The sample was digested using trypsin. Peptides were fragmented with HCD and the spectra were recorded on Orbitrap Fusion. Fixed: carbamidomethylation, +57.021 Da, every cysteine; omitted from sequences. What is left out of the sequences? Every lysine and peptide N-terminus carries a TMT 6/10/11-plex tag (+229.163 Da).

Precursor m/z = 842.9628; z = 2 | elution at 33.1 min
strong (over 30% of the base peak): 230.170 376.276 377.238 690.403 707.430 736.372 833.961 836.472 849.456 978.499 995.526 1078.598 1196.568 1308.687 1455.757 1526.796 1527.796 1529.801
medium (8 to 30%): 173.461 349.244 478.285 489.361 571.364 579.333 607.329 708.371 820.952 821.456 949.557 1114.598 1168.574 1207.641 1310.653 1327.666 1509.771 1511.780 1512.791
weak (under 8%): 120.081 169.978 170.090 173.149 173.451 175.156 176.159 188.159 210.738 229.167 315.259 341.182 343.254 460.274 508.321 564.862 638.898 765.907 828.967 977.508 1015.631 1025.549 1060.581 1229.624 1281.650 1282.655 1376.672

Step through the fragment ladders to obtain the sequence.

A neutral mass of 1683.911 Da follows from the precursor at m/z 842.9628 with charge 2+.

We read the y series from the C-terminus, starting from water plus a proton (19.018):
y1 376.276: +357.258 = K(+229.16)
y2 489.361: +113.085 = L/I
y(n) 707.430: +218.069 = a gap that fits A + M(+15.99), or M + S (order open)
y(n) 836.472: +129.042 = E
y(n) 949.557: +113.085 = L/I
y(n) 1078.598: +129.041 = E
y(n) 1207.641: +129.043 = E
y(n) 1308.687: +101.046 = T
Subtract the last y ion from the whole peptide (MH+): 376.23 = F with the terminal +229.16

In the b series, reading runs from the N-terminus and begins at a proton (1.007):
b1 377.238: +376.231 = F with the terminal +229.16
b2 478.285: +101.047 = T
b3 607.329: +129.044 = E
b4 736.372: +129.043 = E
b5 849.456: +113.084 = L/I
b6 978.499: +129.043 = E
b(n) 1196.568: +218.069 = a gap that fits A + M(+15.99), or M + S (order open)
Step from the last b ion to MH+ less water: 470.34 = a gap that fits K(+229.16) + L/I (order open)

Sequence with mass gaps: FTEELE{218.069}LK. Leu and Ile weigh the same, so both are written L.

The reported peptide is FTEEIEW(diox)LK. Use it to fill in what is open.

W(diox) accounts for the 218.069 gap (calc. 218.069).
Total: 1683.913 Da calculated, 1683.911 Da from the precursor.

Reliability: fairly high, 90%
Explained peaks: 230.170: tag ion; 736.372: b4; 1308.687: y8; 376.276: y1; 690.403: y3-NH3; 377.238: b1; 1196.568: b7; 978.499: b6; 833.961: precursor-H2O++; 707.430: y3; 836.472: y4; 1078.598: y6; 849.456: b5; 607.329: b3; 949.557: y5; 821.456: a5; 1207.641: y7; 489.361: y2; 478.285: b2; 349.244: a1; 1168.574: a7; 579.333: a3; 1060.581: y6-H2O; 120.081: F immonium; 460.274: b2-H2O